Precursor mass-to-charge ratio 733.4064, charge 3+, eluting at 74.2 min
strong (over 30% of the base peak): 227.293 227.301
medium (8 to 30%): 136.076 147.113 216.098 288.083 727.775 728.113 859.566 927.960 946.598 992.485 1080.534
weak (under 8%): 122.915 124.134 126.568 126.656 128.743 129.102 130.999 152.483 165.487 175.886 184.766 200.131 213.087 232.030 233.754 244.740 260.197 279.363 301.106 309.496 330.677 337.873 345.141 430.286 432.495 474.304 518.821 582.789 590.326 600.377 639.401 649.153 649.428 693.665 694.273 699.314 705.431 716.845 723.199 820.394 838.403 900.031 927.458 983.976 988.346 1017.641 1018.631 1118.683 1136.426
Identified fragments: 147.113 is y_1; 260.197 is y_2; 649.428 is y_5; 859.566 is y_7; 430.286 is y_7++; 946.598 is y_8; 1017.641 is y_9; 1118.683 is y_10; 288.083 is b_3; 838.403 is b_8; 1080.534 is b_10; 129.102 is y_1-H2O; 820.394 is b_8-H2O; 600.377 is internal-PLYLL; 136.076 is Imm-Y
Shortlist:
#1 DN(deam)GIRPPSLETASPLYLLLK | 40%

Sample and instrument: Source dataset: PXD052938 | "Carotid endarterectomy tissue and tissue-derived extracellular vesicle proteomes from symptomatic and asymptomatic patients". Sample: Homo sapiens. Peptides were produced with trypsin as the protease. Instrument used: Orbitrap Exploris 480. Fragmentation used: HCD.